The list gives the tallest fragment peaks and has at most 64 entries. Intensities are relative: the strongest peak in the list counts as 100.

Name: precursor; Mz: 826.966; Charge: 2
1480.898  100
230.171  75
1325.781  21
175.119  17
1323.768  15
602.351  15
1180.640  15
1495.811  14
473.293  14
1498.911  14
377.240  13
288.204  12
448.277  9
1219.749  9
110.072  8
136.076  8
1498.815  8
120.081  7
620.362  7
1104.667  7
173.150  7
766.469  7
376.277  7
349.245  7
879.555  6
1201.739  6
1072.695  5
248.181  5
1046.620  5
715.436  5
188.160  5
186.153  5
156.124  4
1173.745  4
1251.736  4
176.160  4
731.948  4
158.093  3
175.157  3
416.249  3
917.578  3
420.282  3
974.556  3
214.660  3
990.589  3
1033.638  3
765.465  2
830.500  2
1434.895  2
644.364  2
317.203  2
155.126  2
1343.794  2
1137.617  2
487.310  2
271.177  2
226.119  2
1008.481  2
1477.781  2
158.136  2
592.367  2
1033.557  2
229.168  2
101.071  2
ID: K[TMT6plex]DFPLSGYVELR (60%) or [TMT6plex]-KDFPLSGYVELR (30%)
From protein: NADH dehydrogenase [ubiquinone] iron-sulfur protein 3, mitochondrial (NDUFS3, O75489) | Neutral mass: 1651.917 Da
Peak labels for the first candidate:
ion	m/z
y1	175.119
y2	288.204
y10	1180.640
b2	473.293
b3	620.362
b5	830.500
b7	974.556
b8	1137.617
y1-NH3	158.093
y2-NH3	271.177
b3-H2O	602.351
a3	592.367
imm(F)	120.081
imm(Y)	136.076
tag ion	230.171

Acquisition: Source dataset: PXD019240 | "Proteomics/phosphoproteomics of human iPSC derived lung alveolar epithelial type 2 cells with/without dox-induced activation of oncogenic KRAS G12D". The sample is from Homo sapiens. Sample conditions: strain: iPSC line with NKX2-1 GFP and SFTPC tdTomato reporters; material: iPSC-derived alveolar epithelial type 2 cells; genotype: doxycycline-inducible KRAS G12D in AAVS1; extract: whole proteome; tmt mix: doxycycline vs vehicle. The proteins had been digested by trypsin. Measurements were performed with Q Exactive HF-X as the instrument. Fragment peaks have been charge-reduced to 1+ wherever their charge could be determined.